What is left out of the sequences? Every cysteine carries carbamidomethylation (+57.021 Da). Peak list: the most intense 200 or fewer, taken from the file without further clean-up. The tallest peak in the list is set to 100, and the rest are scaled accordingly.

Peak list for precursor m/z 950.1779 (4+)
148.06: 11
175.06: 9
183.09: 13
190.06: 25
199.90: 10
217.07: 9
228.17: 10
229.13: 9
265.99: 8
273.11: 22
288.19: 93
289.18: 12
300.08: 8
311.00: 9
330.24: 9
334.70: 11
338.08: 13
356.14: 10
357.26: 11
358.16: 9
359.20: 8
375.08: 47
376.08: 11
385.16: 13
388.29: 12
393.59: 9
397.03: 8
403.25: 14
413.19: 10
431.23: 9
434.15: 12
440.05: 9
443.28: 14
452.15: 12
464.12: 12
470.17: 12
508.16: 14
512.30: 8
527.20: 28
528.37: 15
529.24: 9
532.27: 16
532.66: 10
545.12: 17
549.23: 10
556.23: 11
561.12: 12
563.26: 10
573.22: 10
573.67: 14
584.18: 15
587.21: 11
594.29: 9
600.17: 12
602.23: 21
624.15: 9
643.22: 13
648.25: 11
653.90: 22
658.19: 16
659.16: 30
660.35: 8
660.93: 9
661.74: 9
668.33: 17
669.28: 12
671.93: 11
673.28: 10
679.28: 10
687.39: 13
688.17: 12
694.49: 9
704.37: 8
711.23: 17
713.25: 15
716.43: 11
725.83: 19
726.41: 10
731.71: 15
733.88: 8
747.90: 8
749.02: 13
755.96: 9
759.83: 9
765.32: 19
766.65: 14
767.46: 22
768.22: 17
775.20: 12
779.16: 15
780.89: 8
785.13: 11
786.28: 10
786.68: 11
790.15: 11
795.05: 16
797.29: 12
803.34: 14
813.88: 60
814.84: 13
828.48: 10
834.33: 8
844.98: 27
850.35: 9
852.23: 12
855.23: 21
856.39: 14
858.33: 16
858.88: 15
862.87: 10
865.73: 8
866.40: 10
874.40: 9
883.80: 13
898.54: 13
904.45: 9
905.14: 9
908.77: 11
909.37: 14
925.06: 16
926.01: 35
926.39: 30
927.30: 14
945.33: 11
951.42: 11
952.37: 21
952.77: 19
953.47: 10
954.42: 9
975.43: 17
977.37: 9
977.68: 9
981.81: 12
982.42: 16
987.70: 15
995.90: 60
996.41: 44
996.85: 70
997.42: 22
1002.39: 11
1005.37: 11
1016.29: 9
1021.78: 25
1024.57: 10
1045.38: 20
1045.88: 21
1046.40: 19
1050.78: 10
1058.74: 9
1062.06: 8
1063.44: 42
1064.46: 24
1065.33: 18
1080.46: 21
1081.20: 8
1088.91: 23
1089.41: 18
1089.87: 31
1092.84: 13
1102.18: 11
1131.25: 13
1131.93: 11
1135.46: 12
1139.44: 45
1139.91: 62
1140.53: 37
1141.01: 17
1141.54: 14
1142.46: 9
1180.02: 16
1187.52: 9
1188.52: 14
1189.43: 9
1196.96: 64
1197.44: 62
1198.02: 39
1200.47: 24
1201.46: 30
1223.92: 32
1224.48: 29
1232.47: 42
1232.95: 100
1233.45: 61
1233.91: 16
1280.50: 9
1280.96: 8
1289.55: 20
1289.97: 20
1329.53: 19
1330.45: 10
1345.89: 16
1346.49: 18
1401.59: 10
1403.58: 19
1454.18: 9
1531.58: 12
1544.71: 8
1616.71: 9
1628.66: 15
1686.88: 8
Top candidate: (+42.01)-M(+15.99)QGSTIDTTNNLADTSVSSTSVEAEHHEEHQDLR [0.99]
PTMs: acetylation on the N-terminus and oxidation on M1; Theoretical neutral mass: 3796.6718 Da; Precursor mass error: +2.8 ppm; Intensity explained: 24%; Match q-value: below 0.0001; From protein: Oxidase aa(3) subunit 3 (Tery_1777, Q114N8); Protein positions: 1-34; Residues the ladder does not order: Q2-G3, S4-T5, I6-L12, S16-V17, S18-S21, V22-A24
Peaks accounted for: y1 (175.06) | b1 (190.06) | y2 (288.19) | b2-H2O (300.08) | b3 (375.08) | b3 iso1 (376.08) | y3-H2O (385.16) | y3 (403.25) | b5-H2O (545.12) | b5 (563.26) | y5 (668.33) | y6 (797.29) | b17^2 (904.45) | y7-NH3 or y15^2 (909.37) | y7 (926.39) | y7 iso1 (927.30) | y17^2 (995.90) | y8 (1063.44) | y8 iso1 (1064.46) | y19^2 (1088.91) | b30^3 (1089.87) | y20^2 (1139.91) | y21^2 (1196.96) | y9 (1200.47) | y22^2 (1232.95) | y10 (1329.53) | y10 iso1 (1330.45) | y13 (1628.66)

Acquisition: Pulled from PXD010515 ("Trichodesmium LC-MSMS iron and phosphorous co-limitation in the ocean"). Taxon: Trichodesmium erythraeum IMS101. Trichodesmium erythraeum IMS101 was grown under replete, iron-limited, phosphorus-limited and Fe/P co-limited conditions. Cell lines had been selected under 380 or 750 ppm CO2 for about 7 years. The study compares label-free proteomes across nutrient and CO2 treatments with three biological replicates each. Experimental condition: strain: IMS101. Protease used: trypsin. What were the spectra measured on? Orbitrap Fusion. MS2 resolution: low (0.5 m/z tolerance).